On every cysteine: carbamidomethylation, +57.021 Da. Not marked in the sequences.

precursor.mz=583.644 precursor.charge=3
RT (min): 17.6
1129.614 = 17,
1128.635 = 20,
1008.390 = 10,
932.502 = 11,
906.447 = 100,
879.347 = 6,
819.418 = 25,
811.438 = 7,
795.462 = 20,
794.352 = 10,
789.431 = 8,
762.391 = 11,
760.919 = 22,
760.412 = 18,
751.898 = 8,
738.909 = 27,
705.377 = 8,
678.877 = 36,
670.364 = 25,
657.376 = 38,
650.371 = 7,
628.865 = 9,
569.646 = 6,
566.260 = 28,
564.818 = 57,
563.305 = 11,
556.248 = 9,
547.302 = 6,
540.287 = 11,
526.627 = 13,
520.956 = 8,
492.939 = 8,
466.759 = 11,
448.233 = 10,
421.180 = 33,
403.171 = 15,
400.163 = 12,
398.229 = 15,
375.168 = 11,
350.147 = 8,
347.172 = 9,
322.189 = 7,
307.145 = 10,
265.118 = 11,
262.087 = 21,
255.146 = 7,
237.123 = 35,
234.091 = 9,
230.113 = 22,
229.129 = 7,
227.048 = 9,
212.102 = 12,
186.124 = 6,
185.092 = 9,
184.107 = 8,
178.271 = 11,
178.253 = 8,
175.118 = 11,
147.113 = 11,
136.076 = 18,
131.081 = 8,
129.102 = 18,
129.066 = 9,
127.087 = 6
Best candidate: GATYGK(+43.01)PVHHGVNQLK
ID confidence: high
Mods: carbamylation on K6
Theoretical neutral mass: 1747.9118 Da
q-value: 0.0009
Source protein: Large ribosomal subunit protein eL15 (Rpl15, Q9CZM2)
Species: Mus musculus
Observed mass: 1747.910 Da
Peak identities:
* 129.066 = b2+
* 129.102 = y1-H2O+
* 136.076 = Imm-Y
* 147.113 = y1+
* 212.102 = b3-H2O+
* 230.113 = b3+
* 375.168 = b4-H2O+
* 398.229 = y7++
* 466.759 = y8++
* 564.818 = y10++
* 566.260 = b11-NH3++
* 650.371 = y11++
* 670.364 = y12-NH3++
* 678.877 = y12++
* 751.898 = y13-NH3++
* 760.412 = y13++
* 760.919 = y13++ 13C
* 795.462 = y7+
* 932.502 = y8+
* 1128.635 = y10+

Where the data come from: Sample origin: Mus musculus. The sample: material: kidney; time: adult; extract: 80S ribosome (monosome) proteins. Cleavage enzyme: trypsin. Acquisition: HCD on Orbitrap Fusion Lumos.